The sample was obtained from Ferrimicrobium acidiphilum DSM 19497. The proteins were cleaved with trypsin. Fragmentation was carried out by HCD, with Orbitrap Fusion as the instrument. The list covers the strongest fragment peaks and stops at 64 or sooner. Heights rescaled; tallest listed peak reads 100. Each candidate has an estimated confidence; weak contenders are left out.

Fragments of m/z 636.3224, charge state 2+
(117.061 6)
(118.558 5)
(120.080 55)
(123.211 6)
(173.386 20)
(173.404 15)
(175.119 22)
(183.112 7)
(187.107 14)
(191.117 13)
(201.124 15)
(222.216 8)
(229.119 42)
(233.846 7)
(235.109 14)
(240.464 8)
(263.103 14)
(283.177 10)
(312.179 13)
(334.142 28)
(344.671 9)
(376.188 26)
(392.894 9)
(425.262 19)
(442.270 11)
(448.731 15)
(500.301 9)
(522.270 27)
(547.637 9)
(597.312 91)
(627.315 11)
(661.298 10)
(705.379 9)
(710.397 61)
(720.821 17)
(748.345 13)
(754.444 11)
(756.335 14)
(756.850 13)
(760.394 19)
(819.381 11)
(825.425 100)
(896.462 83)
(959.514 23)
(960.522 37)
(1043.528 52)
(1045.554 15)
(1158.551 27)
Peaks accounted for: y1 at 175.119; y2 at 312.179; y3 at 425.262; y5 at 597.312; y6 at 710.397; y7 at 825.425; y8 at 896.462; y8++ at 448.731; y9 at 1043.528; y9++ at 522.270; y10 at 1158.551; b2 at 229.119; b3 at 376.188; a2 at 201.124; precursor-H2O++ at 627.315; int(DF-CO) at 235.109; int(DF) at 263.103; int(DFA) at 334.142; F immonium at 120.080
Peptide call: LDFADLGDLHR
P(correct): 99%
Elemental formula: C56H86N16O18; Calculated mass: 1270.6306 Da; Precursor mass error: -0.3 ppm; Explained intensity: 67%; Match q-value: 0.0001; Protein: Chromosome-partitioning protein Spo0J (spo0C, A0A0D8FU15); Residues: 278-288; Species: Ferrimicrobium acidiphilum; Precursor neutral mass: 1270.630 Da; Stretches of unproven order: G7-D8